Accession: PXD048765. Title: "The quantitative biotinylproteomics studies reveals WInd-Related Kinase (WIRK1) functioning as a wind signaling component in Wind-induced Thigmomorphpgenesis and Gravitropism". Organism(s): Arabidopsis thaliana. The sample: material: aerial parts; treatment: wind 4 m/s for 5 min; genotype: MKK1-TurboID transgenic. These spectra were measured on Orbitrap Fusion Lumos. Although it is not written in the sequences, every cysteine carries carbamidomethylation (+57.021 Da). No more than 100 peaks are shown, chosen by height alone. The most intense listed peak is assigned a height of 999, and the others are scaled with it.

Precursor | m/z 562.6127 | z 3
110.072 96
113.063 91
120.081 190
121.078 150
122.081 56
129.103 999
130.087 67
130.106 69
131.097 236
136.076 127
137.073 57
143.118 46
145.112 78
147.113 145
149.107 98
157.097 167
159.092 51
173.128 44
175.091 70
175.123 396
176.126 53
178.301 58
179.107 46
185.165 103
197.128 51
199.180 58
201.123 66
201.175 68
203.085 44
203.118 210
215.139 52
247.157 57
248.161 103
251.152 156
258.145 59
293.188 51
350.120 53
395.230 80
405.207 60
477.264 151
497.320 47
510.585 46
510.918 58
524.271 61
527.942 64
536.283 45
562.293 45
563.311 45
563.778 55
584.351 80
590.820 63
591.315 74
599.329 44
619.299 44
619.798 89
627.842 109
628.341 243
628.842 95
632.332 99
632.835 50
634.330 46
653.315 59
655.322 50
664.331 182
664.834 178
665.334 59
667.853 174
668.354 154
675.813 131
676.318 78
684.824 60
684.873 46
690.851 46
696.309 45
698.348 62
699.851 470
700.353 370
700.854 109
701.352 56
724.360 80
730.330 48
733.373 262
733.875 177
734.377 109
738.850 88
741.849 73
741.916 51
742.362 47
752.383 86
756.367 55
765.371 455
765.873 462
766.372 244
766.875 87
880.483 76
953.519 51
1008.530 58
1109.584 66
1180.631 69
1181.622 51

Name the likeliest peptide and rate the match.
GVMAM[+15.9949]ATQKVEEFTK [firm]

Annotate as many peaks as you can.
- 120.081: Imm-F
- 129.103: a_2
- 130.087: y_1-17
- 130.106: a_2 isotope
- 147.113: y_1
- 157.097: b_2
- 248.161: y_2
- 350.120: int(MAM[+15.9949])
- 395.230: y_3
- 510.585: y_13^3+
- 510.918: y_13^3+ isotope
- 524.271: y_4
- 590.820: y_10^2+
- 591.315: y_10^2+ isotope
- 632.332: y_11-64^2+
- 632.835: y_11-64^2+ isotope
- 653.315: y_5
- 655.322: y_11-18^2+
- 664.331: y_11^2+
- 664.834: y_11^2+ isotope
- 665.334: y_11^2+ 2nd isotope
- 667.853: y_12-64^2+
- 668.354: y_12-64^2+ isotope
- 690.851: y_12-18^2+
- 699.851: y_12^2+
- 700.353: y_12^2+ isotope
- 700.854: y_12^2+ 2nd isotope
- 701.352: y_12^2+ 3rd isotope
- 733.373: y_13-64^2+
- 733.875: y_13-64^2+ isotope
- 734.377: y_13-64^2+ 2nd isotope
- 742.362: b_8-64
- 752.383: y_6
- 756.367: y_13-18^2+
- 765.371: y_13^2+
- 765.873: y_13^2+ isotope
- 766.372: y_13^2+ 2nd isotope
- 766.875: y_13^2+ 3rd isotope
- 880.483: y_7
- 1008.530: y_8
- 1109.584: y_9
- 1180.631: y_10
- 1181.622: y_10 isotope